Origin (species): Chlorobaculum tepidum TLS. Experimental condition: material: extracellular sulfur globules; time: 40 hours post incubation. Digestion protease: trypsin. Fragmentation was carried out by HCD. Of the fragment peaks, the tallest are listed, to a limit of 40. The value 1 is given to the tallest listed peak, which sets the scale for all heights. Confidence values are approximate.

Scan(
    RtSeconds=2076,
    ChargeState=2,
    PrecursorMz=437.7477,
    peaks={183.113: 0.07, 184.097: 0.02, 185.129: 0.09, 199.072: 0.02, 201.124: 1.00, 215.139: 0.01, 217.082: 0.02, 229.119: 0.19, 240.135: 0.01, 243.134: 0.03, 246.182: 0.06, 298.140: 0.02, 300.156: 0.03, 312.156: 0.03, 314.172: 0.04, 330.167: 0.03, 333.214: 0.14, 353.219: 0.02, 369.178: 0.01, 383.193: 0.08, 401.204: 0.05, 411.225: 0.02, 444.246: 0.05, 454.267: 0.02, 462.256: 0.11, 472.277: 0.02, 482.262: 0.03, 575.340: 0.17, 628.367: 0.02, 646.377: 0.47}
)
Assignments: 246.18 = y2, 333.21 = y3, 462.26 = y4, 575.34 = y5, 646.38 = y6, 229.12 = b2, 300.16 = b3, 444.25 = y4-H2O, 628.37 = y6-H2O, 201.12 = a2, 185.13 = int. LA, 199.07 = int. ES-H2O, 215.14 = int. LE-CO, 217.08 = int. ES, 243.13 = int. LE, 312.16 = int. LES-H2O, 314.17 = int. ALE, 330.17 = int. LES, 401.20 = int. ALES
Likeliest peptide: DLALESVK (prob. 99%)
Molecular formula: C38H67N9O14
Theoretical neutral mass: 873.4807 Da
Mass error: +0.1 ppm
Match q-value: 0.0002
Source protein: Periplasmic heavy metal sensor (CT1309, Q8KCV1)
Position in protein: 104-111
Species: Chlorobaculum tepidum
Measured neutral mass: 873.481 Da